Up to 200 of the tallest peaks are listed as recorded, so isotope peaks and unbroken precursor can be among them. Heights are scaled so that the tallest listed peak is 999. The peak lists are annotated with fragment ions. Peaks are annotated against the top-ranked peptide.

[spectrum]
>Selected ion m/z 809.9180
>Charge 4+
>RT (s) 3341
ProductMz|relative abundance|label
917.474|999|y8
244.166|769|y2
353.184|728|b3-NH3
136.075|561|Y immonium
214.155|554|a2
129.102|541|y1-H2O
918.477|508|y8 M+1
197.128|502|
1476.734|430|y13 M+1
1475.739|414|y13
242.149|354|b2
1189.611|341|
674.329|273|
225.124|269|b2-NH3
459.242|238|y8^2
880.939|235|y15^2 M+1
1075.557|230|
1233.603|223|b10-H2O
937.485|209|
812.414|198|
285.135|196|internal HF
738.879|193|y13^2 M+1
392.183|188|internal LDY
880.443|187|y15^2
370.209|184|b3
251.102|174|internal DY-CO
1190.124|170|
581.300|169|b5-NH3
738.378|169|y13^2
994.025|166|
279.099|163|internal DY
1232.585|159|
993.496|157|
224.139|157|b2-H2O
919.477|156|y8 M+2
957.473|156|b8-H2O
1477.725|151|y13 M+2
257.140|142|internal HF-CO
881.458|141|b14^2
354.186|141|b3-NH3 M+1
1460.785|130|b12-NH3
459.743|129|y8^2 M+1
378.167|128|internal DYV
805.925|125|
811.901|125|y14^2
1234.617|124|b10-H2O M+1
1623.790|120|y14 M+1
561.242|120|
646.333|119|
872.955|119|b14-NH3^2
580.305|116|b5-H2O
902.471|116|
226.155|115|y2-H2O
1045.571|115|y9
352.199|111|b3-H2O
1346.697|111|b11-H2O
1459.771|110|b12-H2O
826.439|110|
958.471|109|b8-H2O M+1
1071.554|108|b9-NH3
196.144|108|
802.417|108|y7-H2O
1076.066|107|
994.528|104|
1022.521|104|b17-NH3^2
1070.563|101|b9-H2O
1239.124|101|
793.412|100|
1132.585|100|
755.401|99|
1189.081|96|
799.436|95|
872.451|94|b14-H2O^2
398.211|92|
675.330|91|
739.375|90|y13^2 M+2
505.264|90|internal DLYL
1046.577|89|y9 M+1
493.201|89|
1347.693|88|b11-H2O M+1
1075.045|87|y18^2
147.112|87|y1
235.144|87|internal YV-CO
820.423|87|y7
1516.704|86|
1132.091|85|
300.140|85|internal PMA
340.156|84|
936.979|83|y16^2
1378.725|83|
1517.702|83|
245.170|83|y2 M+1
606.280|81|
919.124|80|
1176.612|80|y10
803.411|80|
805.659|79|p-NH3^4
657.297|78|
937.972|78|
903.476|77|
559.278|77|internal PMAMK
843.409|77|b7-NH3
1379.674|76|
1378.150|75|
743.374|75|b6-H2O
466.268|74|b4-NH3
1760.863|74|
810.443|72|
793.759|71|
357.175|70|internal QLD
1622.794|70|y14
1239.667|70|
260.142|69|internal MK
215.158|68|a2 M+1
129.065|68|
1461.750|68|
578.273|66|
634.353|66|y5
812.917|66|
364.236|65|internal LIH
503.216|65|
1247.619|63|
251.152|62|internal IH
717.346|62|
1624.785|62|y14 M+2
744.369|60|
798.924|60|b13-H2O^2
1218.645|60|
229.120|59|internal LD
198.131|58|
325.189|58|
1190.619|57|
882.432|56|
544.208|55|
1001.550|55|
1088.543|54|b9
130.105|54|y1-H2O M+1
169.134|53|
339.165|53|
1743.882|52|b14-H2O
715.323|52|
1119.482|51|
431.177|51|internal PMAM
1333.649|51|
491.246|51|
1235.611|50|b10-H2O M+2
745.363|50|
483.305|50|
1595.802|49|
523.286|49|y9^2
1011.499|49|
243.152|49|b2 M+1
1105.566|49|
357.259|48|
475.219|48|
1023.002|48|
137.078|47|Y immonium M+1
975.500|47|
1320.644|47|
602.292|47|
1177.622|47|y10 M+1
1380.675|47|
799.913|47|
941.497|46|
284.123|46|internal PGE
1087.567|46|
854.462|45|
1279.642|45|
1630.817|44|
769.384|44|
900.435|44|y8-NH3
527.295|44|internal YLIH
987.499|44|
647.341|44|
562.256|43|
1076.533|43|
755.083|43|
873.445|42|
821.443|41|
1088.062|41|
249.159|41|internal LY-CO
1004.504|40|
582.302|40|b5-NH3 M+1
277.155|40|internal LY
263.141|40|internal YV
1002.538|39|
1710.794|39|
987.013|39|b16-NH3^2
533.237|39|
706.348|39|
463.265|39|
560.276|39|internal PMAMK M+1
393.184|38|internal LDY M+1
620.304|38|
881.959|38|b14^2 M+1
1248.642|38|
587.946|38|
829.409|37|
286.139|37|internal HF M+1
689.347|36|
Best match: QLQLDYVDLYLIHFPMAMKPGENYLPK
How sure: 0.99
Alternative assignments: n/a
Modified residues: none; Molecular formula: C152H230N34O40S2; Calculated monoisotopic mass: 3235.6450 Da; Error: -0.7 ppm; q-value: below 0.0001; From protein: Estradiol 17 beta-dehydrogenase 5 (Akr1c6, P70694); Position in protein: 105-131; Species: Mus musculus; Order not shown by the fragments: Q1-L2, L4-L9, Y10-L11, P15-A17, G21-E22, N23-L25

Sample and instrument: Biological source: Mus musculus. Sample conditions: material: liver; extract: carbamyl-lysine peptide immunoenrichment. Protein cleavage by trypsin. Fragmentation was carried out by HCD, with Orbitrap Fusion Lumos as the instrument.